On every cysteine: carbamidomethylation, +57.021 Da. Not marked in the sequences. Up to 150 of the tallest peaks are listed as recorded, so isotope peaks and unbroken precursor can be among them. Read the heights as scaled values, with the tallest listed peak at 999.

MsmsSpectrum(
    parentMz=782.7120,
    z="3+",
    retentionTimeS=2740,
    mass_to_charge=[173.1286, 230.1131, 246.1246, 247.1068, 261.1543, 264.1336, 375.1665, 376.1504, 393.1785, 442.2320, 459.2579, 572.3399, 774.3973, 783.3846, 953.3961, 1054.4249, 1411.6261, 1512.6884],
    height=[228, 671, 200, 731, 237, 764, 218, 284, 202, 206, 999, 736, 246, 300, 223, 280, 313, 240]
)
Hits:
#1 QYTQITVTGNEAEHSDLPTNK, 90%
Modifications: none; Molecular formula: C99H156N28O38; Explained intensity: 72%; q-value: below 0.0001; Precursor neutral mass: 2345.114 Da
Interpreted peaks: 230.1131 is internal-TQ; 261.1543 is y_2; 264.1336 is a_2; 375.1665 is b_3-H2O; 376.1504 is b_3-NH3; 393.1785 is b_3; 442.2320 is y_4-NH3; 459.2579 is y_4; 572.3399 is y_5; 774.3973 is y_7; 1411.6261 is y_13; 1512.6884 is y_14

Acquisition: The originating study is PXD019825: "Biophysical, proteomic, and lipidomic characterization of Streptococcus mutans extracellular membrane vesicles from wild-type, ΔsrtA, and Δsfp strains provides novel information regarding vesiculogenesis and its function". Sample species: Streptococcus mutans serotype C. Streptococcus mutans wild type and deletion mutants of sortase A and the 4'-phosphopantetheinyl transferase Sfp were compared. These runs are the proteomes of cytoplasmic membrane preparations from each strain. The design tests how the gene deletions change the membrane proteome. Experimental condition: material: cytoplasmic membrane; medium: Terleckyj defined medium; genotype: srtA deletion. Proteins were cut into peptides with trypsin. Mass spectrometer used: Q Exactive HF.